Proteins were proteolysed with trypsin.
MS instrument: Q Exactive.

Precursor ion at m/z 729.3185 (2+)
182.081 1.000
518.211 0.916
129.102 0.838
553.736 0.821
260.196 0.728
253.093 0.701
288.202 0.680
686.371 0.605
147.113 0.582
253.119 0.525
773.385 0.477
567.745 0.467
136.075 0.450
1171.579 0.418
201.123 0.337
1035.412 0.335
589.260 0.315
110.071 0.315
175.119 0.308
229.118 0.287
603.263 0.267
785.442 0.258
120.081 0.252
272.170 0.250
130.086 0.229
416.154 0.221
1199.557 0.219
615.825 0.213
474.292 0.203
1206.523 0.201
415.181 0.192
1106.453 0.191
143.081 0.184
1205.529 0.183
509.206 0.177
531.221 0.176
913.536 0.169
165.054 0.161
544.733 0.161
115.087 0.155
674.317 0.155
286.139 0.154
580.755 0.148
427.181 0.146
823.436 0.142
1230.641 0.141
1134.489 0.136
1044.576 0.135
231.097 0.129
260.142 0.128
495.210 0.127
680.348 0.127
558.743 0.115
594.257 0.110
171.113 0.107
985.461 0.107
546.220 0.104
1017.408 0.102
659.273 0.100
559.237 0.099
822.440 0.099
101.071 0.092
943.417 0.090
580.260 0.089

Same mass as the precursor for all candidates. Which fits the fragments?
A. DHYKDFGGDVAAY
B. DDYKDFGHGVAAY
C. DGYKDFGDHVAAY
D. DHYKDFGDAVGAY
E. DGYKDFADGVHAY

Answer: A, DHYKDFGGDVAAY.

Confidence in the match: secure
Fragment matches: 110.071 -> Imm-H, 120.081 -> Imm-F, 136.075 -> Imm-Y, 182.081 -> y_1, 253.093 -> b_2, 253.119 -> y_2, 286.139 -> internal DVA, 416.154 -> b_3, 509.206 -> b_9-H2O++, 518.211 -> b_9++, 558.743 -> b_10-H2O++, 559.237 -> b_10-NH3++, 567.745 -> b_10++, 594.257 -> b_11-H2O++, 603.263 -> b_11++, 659.273 -> b_5, 1017.408 -> b_9-H2O, 1035.412 -> b_9, 1134.489 -> b_10, 1205.529 -> b_11, 1206.523 -> b_11 iso1